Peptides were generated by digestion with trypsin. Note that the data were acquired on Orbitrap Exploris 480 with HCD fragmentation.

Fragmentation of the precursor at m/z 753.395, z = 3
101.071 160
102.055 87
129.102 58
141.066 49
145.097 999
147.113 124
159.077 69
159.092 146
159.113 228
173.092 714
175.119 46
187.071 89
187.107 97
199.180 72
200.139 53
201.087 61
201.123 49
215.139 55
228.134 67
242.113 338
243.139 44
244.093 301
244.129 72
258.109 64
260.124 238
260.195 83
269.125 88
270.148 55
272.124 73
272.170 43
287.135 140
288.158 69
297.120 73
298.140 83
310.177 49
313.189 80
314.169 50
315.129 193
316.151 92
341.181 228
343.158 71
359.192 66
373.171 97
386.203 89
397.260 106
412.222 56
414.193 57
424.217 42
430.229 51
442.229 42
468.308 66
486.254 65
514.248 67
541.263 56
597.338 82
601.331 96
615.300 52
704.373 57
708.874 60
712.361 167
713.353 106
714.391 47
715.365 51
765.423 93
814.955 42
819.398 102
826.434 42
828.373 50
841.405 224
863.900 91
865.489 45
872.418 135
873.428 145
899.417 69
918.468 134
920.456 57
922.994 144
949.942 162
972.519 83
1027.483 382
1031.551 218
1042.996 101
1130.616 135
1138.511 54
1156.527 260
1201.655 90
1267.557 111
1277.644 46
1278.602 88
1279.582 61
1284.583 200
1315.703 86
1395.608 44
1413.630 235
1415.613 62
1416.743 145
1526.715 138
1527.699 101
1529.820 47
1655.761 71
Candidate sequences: {"ADGAVDTVITNAVIVDHSGIYK": 0.99}
Molecular formula: C99H160N26O34; Backbone bonds with an ion: 17 of 21; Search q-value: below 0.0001
Marked peaks: 129.10 (y1-H2O+), 147.11 (y1+), 159.08 (a2+), 187.07 (b2+), 228.13 (internal-GAV), 244.09 (b3+), 287.14 (a4+), 297.12 (b4-H2O+), 298.14 (internal-VDT-H2O), 310.18 (y2+), 315.13 (b4+), 316.15 (internal-VDT), 343.16 (internal-DGAV), 386.20 (a5+), 414.19 (b5+), 601.33 (y11++), 704.37 (y6+), 708.87 (y13++), 765.42 (y14++), 814.96 (y15++), 819.40 (y7+), 865.49 (y16++), 918.47 (y8+), 922.99 (y17++), 972.52 (y18++), 1031.55 (y9+), 1130.62 (y10+), 1201.66 (y11+), 1315.70 (y12+), 1416.74 (y13+), 1529.82 (y14+)
Likely co-fragmented peptide: TASVTAAELEQEWEDEAHLK (3+, m/z 753.02): 173.09 (b2+), 260.12 (b3+), 260.20 (y2+), 359.19 (b4+), 597.34 (y5+), 712.36 (y6+), 841.41 (y7+), 1027.48 (y8+), 1156.53 (y9+), 1284.58 (y10+), 1413.63 (y11+), 1526.72 (y12+), 1655.76 (y13+)